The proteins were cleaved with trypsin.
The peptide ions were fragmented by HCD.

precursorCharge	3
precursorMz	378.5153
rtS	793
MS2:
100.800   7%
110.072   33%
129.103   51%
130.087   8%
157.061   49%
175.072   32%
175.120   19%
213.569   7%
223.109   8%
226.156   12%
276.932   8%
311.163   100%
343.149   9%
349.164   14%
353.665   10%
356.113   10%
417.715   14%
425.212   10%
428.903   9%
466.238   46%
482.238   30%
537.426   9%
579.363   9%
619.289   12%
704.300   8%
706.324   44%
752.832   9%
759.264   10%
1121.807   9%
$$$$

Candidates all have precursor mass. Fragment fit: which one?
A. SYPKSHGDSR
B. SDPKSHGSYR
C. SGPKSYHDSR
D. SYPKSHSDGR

Pick B, SDPKSHGSYR. How many b and y ions match? 1 for A, 8 for B, 1 for C and 1 for D.

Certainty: 0.99
Peaks accounted for: 110.072 [immonium H], 175.072 [a2], 175.120 [y1], 226.156 [int PK], 311.163 [y8 3+], 353.665 [y6 2+], 417.715 [y7 2+], 425.212 [y3], 466.238 [y8 2+], 482.238 [y4], 619.289 [y5], 706.324 [y6]